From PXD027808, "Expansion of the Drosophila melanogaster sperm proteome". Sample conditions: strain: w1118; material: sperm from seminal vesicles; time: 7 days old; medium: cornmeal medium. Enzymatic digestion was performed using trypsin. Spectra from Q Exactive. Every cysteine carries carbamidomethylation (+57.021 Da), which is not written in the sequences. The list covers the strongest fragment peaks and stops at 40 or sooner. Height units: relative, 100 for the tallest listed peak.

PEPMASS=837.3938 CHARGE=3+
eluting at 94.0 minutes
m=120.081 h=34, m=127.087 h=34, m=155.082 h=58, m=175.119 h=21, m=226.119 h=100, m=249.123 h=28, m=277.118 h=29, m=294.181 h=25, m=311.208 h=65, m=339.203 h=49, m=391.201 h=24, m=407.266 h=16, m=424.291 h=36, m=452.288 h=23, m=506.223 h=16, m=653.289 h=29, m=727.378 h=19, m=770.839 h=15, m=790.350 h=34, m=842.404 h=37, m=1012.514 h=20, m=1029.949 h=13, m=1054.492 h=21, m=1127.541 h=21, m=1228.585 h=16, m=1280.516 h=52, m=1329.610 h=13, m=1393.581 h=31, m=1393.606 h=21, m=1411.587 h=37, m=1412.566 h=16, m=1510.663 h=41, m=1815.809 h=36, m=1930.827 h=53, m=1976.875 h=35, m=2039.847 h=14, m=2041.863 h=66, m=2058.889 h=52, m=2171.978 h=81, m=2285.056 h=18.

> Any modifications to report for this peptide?
Yes. Modification(s): oxidation on M15.

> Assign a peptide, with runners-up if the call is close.
GPALLQDFQFLDEVM[+15.9949]HFDSER - 0.99

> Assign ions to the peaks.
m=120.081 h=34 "imm F", m=127.087 h=34 "a2", m=155.082 h=58 "b2", m=175.119 h=21 "y1", m=226.119 h=100 "b3", m=249.123 h=28 "none", m=277.118 h=29 "none", m=294.181 h=25 "none", m=311.208 h=65 "a4", m=339.203 h=49 "b4", m=391.201 h=24 "none", m=407.266 h=16 "none", m=424.291 h=36 "a5", m=452.288 h=23 "b5", m=506.223 h=16 "y4", m=653.289 h=29 "y5", m=727.378 h=19 "none", m=770.839 h=15 "y12++", m=790.350 h=34 "y6", m=842.404 h=37 "none", m=1012.514 h=20 "none", m=1029.949 h=13 "y16++", m=1054.492 h=21 "none", m=1127.541 h=21 "none", m=1228.585 h=16 "none", m=1280.516 h=52 "y10", m=1329.610 h=13 "y11-CH4SO", m=1393.581 h=31 "none", m=1393.606 h=21 "y11", m=1411.587 h=37 "none", m=1412.566 h=16 "none", m=1510.663 h=41 "none", m=1815.809 h=36 "y14", m=1930.827 h=53 "y15", m=1976.875 h=35 "none", m=2039.847 h=14 "none", m=2041.863 h=66 "y16-NH3", m=2058.889 h=52 "y16", m=2171.978 h=81 "y17", m=2285.056 h=18 "y18".

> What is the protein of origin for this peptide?
CG9314 protein (CG9314, A0AMY5), residues 46 to 66 (other genes whose proteins hold it: 1).

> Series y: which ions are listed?
y1, y4, y5, y6, y10, y11, y12, y14, y15, y16, y17 and y18.